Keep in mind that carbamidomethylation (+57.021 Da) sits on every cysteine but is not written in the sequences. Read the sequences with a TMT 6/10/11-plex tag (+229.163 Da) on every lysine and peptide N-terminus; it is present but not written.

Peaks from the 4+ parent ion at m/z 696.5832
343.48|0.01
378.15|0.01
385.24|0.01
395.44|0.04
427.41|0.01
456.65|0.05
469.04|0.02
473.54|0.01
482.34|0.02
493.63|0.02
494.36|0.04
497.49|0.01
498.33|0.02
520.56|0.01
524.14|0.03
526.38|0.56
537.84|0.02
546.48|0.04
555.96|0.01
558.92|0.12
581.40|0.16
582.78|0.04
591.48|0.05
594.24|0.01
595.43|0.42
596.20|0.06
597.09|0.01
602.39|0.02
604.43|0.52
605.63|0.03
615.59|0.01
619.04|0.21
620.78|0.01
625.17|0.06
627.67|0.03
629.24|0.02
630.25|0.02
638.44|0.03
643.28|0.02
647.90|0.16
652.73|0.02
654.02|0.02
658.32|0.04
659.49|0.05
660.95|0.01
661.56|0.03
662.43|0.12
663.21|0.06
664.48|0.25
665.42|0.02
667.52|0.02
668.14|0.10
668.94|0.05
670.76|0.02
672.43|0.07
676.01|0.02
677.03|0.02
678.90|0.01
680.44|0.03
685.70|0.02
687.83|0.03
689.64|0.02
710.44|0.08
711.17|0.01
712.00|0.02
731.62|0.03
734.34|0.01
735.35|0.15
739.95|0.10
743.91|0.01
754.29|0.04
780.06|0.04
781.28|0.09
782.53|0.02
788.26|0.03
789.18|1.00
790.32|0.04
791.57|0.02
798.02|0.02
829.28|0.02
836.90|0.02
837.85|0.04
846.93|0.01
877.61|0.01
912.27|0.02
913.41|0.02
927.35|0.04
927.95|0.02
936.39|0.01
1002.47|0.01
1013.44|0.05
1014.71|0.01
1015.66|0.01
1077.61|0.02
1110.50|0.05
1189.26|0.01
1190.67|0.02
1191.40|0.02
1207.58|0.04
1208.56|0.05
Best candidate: KSIS[Phospho]HPESGDPPTMAEGEGYR
Reliability: 50%
Close rivals: KS[Phospho]ISHPESGDPPTMAEGEGYR [40%]; KSISHPES[Phospho]GDPPTMAEGEGYR [5%]
Localization is not certain.
Source protein: Acyl-coenzyme A thioesterase 11 (Acot11, Q8VHQ9) | Residues: 24-44 | Measured neutral mass: 2782.304 Da
Ions assigned, taking the likeliest candidate: [(524.14, "y4"), (526.38, "b10 3+ or b11-H3PO4 3+"), (558.92, "b11 3+"), (581.40, "y5"), (604.43, "y11 2+"), (619.04, "b13-H2O 3+ or b13-NH3 3+"), (654.02, "b8-H3PO4 2+"), (710.44, "y6"), (735.35, "b16 3+"), (739.95, "b10-H3PO4 2+"), (781.28, "y7"), (789.18, "b10 2+"), (912.27, "y8"), (1013.44, "y9"), (1110.50, "y10"), (1207.58, "y11")]

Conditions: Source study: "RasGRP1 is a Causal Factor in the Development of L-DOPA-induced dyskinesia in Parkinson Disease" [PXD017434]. The sample was taken from Mus musculus. Sample details: material: striatum; treatment: L-DOPA; extract: phosphopeptide enrichment (Fe-NTA). Protease: trypsin. These are CID spectra acquired on Orbitrap Fusion. Expect fragment mass errors of up to 0.5 m/z.